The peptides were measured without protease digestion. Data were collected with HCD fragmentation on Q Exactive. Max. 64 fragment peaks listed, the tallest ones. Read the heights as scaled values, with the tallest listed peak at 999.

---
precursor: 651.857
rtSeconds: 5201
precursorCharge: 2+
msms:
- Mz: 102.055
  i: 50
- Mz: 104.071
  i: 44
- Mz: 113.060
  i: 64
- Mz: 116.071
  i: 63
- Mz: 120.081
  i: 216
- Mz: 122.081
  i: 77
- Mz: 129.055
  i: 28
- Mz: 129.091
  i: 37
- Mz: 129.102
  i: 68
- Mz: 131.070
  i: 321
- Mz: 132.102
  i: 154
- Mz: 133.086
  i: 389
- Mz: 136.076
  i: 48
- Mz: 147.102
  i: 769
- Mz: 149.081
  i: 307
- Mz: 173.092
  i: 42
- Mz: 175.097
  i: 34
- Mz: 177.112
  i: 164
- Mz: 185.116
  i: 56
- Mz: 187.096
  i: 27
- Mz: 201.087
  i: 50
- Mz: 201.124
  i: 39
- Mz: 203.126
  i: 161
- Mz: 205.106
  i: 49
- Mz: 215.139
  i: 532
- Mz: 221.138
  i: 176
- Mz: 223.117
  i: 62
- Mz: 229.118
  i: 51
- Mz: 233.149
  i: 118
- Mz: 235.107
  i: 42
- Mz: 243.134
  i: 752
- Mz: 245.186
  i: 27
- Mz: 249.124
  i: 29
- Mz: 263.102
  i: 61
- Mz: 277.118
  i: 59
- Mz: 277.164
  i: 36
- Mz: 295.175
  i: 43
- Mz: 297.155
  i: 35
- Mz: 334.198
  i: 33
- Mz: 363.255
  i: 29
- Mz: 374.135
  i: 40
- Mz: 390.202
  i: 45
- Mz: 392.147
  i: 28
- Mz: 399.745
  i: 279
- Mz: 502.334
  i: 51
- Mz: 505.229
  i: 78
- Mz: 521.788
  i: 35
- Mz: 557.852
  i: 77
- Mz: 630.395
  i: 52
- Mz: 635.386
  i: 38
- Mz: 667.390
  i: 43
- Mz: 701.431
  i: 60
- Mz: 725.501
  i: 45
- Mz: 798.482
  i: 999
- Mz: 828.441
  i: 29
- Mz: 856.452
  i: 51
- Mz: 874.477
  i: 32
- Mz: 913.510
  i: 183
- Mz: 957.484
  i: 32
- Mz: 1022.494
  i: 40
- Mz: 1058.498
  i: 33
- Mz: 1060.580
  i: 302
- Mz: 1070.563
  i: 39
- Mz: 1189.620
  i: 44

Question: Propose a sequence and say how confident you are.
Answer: LEFDPAQRITL, confident

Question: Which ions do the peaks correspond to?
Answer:
mz,ion
132.102,y1
233.149,y2
502.334,y4
630.395,y5
701.431,y6
798.482,y7
399.745,y7++
913.510,y8
1060.580,y9
1189.620,y10
243.134,b2
390.202,b3
505.229,b4
957.484,b8
1070.563,b9
521.788,y9-H2O++
215.139,a2
235.107,internal-FD-CO
249.124,internal-EF-CO
263.102,internal-FD
277.118,internal-EF
297.155,internal-PAQ
374.135,internal-EFD-H2O
392.147,internal-EFD
667.390,internal-PAQRIT
102.055,imm E
120.081,imm F